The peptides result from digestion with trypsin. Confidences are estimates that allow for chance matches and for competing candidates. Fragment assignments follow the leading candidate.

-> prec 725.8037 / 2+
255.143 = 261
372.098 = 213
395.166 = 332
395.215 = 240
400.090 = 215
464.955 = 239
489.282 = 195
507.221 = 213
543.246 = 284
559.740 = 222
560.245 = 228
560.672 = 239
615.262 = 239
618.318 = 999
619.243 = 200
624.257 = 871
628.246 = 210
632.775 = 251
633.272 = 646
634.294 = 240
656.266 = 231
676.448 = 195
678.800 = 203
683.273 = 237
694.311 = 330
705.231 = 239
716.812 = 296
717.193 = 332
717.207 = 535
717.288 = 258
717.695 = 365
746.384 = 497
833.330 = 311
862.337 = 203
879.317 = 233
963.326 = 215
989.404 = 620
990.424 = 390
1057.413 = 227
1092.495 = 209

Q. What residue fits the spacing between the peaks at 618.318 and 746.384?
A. Taking the difference yields 128.066, in agreement with glutamine (Q), residue mass 128.059.

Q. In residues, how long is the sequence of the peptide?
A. Residues: 11.

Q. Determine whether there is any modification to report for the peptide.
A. Yes, this peptide carries phosphorylation on Y5.

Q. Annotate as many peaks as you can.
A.
618.318: y5
624.257: y9-NH3^2
989.404: y7
746.384: y6
716.812: precursor-H2O^2
717.288: precursor-NH3^2
632.775: y9^2
705.231: b5
489.282: y4

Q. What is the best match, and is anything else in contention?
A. ADFQY[+79.9663]QESNLR
Est. probability: 99%

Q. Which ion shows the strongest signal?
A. Peak at m/z 618.318, assigned y5: the last 5 residues (ESNLR), charge 1+.

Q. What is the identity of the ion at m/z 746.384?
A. Ion: y6. m/z: 746.384. Corresponds to the last 6 residues (QESNLR), charge 1+.

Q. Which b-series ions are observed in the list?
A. b5.